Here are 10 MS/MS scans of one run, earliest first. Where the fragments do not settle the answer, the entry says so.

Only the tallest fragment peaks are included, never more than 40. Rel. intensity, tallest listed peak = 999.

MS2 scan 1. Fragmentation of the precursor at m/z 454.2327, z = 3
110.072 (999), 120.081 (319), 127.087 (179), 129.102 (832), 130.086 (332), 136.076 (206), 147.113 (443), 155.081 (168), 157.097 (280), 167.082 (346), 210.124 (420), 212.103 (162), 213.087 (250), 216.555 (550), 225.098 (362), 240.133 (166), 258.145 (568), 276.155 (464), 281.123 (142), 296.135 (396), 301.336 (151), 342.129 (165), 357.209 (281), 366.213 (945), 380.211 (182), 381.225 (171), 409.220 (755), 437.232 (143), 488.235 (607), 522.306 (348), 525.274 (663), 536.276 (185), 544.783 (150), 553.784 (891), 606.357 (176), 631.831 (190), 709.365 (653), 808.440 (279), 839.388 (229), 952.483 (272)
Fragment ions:
  110.072 imm H
  129.102 y1-H2O
  409.220 b4
  488.235 y4
  258.145 y2-H2O
  276.155 y2
  147.113 y1
  296.135 b3
  225.098 b2
  522.306 b5
  167.082 int. S(-h2o)P
  130.086 y1-NH3
  213.087 int. PD
  839.388 y8
  380.211 b8 2+
  381.225 a4
  342.129 int. PDE
  212.103 int. PN
  437.232 b9 2+
  281.123 int. S(-h2o)PN
Top candidate: HSAILAS(-h2o)PNPDEK
Certainty: 0.85

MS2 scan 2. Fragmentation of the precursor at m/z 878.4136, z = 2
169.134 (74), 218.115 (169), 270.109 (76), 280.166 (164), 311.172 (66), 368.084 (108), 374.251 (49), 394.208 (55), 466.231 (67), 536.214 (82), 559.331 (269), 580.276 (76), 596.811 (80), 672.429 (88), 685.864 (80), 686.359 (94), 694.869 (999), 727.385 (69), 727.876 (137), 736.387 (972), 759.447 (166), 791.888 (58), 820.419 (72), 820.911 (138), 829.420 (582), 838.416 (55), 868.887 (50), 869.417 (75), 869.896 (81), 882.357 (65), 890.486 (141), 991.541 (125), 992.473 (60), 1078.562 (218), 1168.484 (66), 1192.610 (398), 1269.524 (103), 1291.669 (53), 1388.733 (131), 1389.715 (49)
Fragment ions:
  694.869 y13 2+
  736.387 y14-H3PO4 2+
  829.420 precursor-H3PO4 2+
  1192.610 y11
  559.331 y5
  1078.562 y10
  759.447 y7
  890.486 y8
  1388.733 y13
  991.541 y9
  368.084 b3
  686.359 y13-NH3 2+
  869.896 precursor-NH3 2+
  596.811 y11 2+
  685.864 y13-H2O 2+
  580.276 b6-H3PO4
  270.109 b3-H3PO4
  466.231 b5-H3PO4
  311.172 int. PVN
  1291.669 y12
  374.251 y3
Top candidate: GET(ph)PVNSTMSIGQARK
Certainty: 0.90

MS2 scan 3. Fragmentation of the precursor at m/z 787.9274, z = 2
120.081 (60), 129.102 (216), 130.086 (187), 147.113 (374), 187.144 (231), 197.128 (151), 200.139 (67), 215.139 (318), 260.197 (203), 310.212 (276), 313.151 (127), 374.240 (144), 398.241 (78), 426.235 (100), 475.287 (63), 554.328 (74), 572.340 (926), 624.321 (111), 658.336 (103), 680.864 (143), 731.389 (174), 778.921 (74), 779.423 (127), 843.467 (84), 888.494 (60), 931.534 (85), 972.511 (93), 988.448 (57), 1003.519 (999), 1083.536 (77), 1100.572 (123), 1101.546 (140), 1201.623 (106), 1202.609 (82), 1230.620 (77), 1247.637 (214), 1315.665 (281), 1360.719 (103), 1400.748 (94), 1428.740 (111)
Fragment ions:
  1003.519 b8
  572.340 y5
  147.113 y1
  215.139 b2
  1315.665 b11
  310.212 b3-H2O
  187.144 a2
  129.102 y1-H2O
  1247.637 y10
  260.197 y2
  130.086 y1-NH3
  731.389 y12 2+
  197.128 b2-H2O
  374.240 y3
  680.864 y11 2+
  313.151 int. PTN
  779.423 precursor-NH3 2+
  1100.572 b9
  624.321 y10 2+
  1428.740 b12
  1201.623 b10
  1360.719 y11
  658.336 b11 2+
  426.235 int. PTNI
  1400.748 a12
  972.511 y8
  843.467 y7
  1083.536 b9-NH3
  1230.620 y10-NH3
  554.328 y5-H2O
  778.921 precursor-H2O 2+
  475.287 b4
  888.494 b7
  120.081 imm F
Top candidate: ITIFQERDPTNIK
Certainty: 0.99

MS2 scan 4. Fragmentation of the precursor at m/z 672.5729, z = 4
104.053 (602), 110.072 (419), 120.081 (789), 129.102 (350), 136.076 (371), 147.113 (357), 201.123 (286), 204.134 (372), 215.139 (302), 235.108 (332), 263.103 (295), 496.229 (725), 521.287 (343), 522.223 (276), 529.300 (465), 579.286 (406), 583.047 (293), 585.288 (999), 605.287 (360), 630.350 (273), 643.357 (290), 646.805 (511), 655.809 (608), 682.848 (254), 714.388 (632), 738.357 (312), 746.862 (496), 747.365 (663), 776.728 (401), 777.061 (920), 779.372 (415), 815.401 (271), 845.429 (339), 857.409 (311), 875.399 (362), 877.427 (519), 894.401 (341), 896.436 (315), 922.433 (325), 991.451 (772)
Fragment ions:
  991.451 y11
  496.229 y11 2+
  747.365 b14-H2O 2+ isotope
  655.809 b12 2+
  646.805 b12-H2O 2+
  746.862 b14-H2O 2+
  110.072 imm H
  779.372 y9
  204.134 y2
  136.076 imm Y
  605.287 b11 2+
  147.113 y1
  129.102 y1-H2O
  894.401 y10
Top candidate: TN(deam)HIGHTGYLNTVTVSPDGSLCASGGK
Certainty: 0.45
Could also be: TNHIGHTGYLN(deam)TVTVSPDGSLCASGGK 0.35
Same sequence; the site is what is uncertain.

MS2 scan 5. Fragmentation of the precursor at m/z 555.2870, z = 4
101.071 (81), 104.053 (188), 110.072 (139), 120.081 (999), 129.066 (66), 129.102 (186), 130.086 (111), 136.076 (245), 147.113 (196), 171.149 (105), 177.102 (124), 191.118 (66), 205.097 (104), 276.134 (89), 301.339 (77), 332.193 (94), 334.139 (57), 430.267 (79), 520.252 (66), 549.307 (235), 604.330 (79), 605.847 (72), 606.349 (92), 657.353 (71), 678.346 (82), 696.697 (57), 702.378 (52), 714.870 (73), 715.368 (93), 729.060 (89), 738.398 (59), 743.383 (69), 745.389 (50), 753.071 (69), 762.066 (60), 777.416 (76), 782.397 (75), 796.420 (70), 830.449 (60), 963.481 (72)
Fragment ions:
  549.307 b10 2+
  147.113 y1
  129.102 y1-H2O
  130.086 y1-NH3
  715.368 y7-NH3
  606.349 b11 2+ isotope
  101.071 a2
  604.330 y6
  714.870 b13 2+
  605.847 b11 2+
  657.353 b12 2+
  743.383 b14 2+
  129.066 b2
  738.398 b7-H2O
Top candidate: AGRERVSLVELCDGQADLASK picked at isotope +1
Certainty: 0.90

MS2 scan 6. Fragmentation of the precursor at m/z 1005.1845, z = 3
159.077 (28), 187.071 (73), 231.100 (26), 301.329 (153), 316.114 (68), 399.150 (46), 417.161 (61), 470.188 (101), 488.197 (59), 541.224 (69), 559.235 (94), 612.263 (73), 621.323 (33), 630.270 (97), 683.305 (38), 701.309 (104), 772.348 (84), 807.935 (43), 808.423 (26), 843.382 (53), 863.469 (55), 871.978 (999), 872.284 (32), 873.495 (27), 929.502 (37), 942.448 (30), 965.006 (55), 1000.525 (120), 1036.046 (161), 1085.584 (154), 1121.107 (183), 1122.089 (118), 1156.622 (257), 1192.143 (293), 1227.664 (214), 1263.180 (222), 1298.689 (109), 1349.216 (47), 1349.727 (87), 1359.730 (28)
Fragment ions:
  871.978 y17 2+
  1192.143 y25 2+
  1156.622 y24 2+
  1263.180 y27 2+
  1227.664 y26 2+
  1121.107 y23 2+
  1036.046 y21 2+
  1085.584 y22 2+
  1000.525 y20 2+
  1298.689 y28 2+
  701.309 b8
  470.188 b5-H2O
  630.270 b7
  559.235 b6
  1349.727 y29 2+ isotope
  772.348 b9
  187.071 b2
  612.263 b7-H2O
  541.224 b6-H2O
  316.114 b3
  417.161 b4
  488.197 b5
  965.006 y19 2+
  863.469 y17-NH3 2+
  843.382 b10
  1349.216 y29 2+
  399.150 b4-H2O
  683.305 b8-H2O
  929.502 y18 2+
  942.448 b11
  159.077 a2
  231.100 int. ET
Top candidate: DAETAAAAAAVAAADPRGASSSSGVVVQVREK picked at isotope +1
Certainty: 0.90

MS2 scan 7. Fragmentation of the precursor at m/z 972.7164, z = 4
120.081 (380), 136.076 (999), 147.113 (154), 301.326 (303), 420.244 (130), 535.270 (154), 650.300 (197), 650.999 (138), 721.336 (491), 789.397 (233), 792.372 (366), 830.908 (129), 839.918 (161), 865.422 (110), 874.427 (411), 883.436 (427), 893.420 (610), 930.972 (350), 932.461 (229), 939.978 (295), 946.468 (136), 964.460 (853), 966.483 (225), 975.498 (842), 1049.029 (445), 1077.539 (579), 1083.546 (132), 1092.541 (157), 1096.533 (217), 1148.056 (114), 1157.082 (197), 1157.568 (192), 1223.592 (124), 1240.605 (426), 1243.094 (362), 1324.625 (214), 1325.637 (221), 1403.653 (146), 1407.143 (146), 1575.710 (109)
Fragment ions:
  136.076 imm Y
  964.460 y10
  975.498 b19 2+
  893.420 y9
  1077.539 y11
  721.336 y7
  1049.029 b20 2+
  883.436 b17 2+
  1240.605 y12
  874.427 b17-H2O 2+
  120.081 imm F
  792.372 y8
  1243.094 b24 2+
  930.972 b18-H2O 2+
  939.978 b18 2+
  789.397 b15 2+
  932.461 b8
  966.483 b19-H2O 2+
  1324.625 b25 2+
  650.300 y6
  839.918 b16 2+
  1092.541 b21 2+
  147.113 y1
  535.270 y5
  1403.653 y13
  1083.546 b21-H2O 2+
  420.244 y4
  830.908 b16-H2O 2+
  1223.592 b11
  1148.056 b22-H2O 2+
  1575.710 y15
Top candidate: ERTNVANFPGHSGPITSIAFSEN(deam)GYYLATAADDSSVK
Certainty: 0.90

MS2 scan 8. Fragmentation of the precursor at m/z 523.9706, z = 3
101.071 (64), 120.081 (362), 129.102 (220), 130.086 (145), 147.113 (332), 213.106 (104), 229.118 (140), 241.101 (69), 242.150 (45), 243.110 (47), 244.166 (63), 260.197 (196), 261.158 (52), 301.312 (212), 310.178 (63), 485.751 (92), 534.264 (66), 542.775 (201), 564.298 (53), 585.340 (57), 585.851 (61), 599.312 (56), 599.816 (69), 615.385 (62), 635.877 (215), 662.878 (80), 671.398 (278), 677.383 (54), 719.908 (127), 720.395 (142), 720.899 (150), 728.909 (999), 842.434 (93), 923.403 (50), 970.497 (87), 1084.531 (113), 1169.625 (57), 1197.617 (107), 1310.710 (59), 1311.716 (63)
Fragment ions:
  728.909 y13 2+
  147.113 y1
  671.398 y12 2+
  129.102 y1-H2O
  635.877 y11 2+
  260.197 y2
  720.899 y13-NH3 2+ isotope
  130.086 y1-NH3
  720.395 y13-NH3 2+
  229.118 b2
  719.908 y13-H2O 2+
  1197.617 b11
  842.434 b8
  662.878 y12-NH3 2+
  599.816 b11 2+ isotope
  101.071 imm Q
  244.166 y4 2+
  1311.716 b12 isotope
  615.385 y5
  1310.710 b12
  1169.625 a11
  599.312 b11 2+
  243.110 int. QN
  242.150 int. LQ
Top candidate: LN(deam)ATGRDLLQNLLK
Certainty: 0.99

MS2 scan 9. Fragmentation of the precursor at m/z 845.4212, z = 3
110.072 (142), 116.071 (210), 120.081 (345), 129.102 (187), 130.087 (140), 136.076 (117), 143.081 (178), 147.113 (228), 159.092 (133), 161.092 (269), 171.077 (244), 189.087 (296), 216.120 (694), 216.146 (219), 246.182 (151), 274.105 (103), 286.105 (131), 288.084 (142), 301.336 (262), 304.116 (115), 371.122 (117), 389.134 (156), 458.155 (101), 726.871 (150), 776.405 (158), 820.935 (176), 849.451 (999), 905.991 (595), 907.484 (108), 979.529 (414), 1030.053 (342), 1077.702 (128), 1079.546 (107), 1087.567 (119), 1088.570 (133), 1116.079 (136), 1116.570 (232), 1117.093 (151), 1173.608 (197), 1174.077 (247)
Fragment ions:
  849.451 y15 2+
  905.991 y16 2+
  979.529 y17 2+
  120.081 imm F
  1030.053 y18 2+
  189.087 b2
  161.092 a2
  171.077 b2-H2O
  147.113 y1
  1173.608 y21 2+
  129.102 y1-H2O
  820.935 y14 2+
  246.182 y2
  110.072 imm H
  288.084 int. N(deam)GD
  130.087 y1-NH3
  1116.079 y20 2+
  286.105 b3-H2O
  1077.702 y9
  1087.567 y19 2+
  304.116 b3
  274.105 int. TN(deam)G
  458.155 b5-H2O
Top candidate: STN(deam)GDTFLGGEDFDQALLRHIVK
Certainty: 0.99

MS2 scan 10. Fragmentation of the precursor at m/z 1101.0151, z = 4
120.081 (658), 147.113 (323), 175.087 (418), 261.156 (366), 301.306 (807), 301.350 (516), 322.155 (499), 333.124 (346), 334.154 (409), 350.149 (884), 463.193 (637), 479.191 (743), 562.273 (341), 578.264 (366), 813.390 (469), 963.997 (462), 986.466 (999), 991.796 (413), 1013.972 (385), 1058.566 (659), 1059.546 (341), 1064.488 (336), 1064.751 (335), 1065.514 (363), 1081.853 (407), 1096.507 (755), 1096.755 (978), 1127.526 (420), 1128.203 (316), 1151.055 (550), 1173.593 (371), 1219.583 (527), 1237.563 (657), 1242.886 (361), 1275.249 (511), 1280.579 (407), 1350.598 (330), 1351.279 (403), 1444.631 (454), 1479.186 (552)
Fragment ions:
  986.466 y27 3+
  1096.755 precursor-NH3 4+
  350.149 b2
  1096.507 precursor-H2O 4+
  479.191 b3
  120.081 imm F
  1237.563 y34 3+
  1479.186 y27 2+
  1151.055 y21 2+
  1219.583 y22 2+
  1275.249 y35 3+
  322.155 a2
  813.390 y22 3+
  963.997 y17 2+
  1444.631 b12
  1280.579 b33 3+
  1351.279 y37 3+
  578.264 b4
  261.156 y3
  562.273 y6
  147.113 y1
Top candidate: FW(ox)EVISDEHGIDPTGTYHGDSDLQLDRISVYYNEATGGK
Certainty: 0.40

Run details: Source organism: Mus musculus. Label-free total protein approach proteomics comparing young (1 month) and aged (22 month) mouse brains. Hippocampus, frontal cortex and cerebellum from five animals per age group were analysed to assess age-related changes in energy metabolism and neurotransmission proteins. Recorded for this sample: strain: C57BL/10J; extract: SDS lysate, MED FASP LysC and trypsin digest. The protease used was trypsin. Instrument: Q Exactive HF; fragmentation: HCD.